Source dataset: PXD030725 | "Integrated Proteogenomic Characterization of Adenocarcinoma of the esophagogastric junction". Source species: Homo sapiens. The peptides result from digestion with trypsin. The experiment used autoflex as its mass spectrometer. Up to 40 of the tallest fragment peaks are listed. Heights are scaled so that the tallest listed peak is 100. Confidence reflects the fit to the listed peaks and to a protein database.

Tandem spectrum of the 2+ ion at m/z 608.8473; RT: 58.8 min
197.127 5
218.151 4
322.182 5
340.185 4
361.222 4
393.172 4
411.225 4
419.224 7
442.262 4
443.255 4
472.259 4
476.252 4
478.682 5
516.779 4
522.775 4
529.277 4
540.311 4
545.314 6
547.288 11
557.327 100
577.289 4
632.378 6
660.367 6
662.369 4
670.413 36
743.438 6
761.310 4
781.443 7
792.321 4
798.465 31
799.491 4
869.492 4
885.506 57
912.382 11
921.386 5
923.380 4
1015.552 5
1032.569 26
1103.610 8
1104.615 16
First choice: IAFSQIPELAK
Match probability: 99%
Chemical formula: C57H93N13O16
Monoisotopic mass: 1215.6863 Da
Cleavages seen: 7 of 10
From protein: Lysosomal acid lipase/cholesteryl ester hydrolase (LIPA, P38571)
Precursor neutral mass: 1215.680 Da
Cleavage: one end was not made by the enzyme
Order not fixed by the main ion series: P7-L9, A10-K11
Peak identities:
m/z 218.151: y2
m/z 340.185: IPE internal
m/z 411.225: PELA internal
m/z 419.224: b4
m/z 442.262: y4-18
m/z 443.255: y8(2+)
m/z 476.252: FSQI internal
m/z 529.277: b5-18
m/z 547.288: b5
m/z 557.327: y5
m/z 632.378: a6
m/z 660.367: b6
m/z 670.413: y6
m/z 781.443: y7-17
m/z 798.465: y7
m/z 885.506: y8
m/z 1015.552: y9-17
m/z 1032.569: y9
m/z 1103.610: y10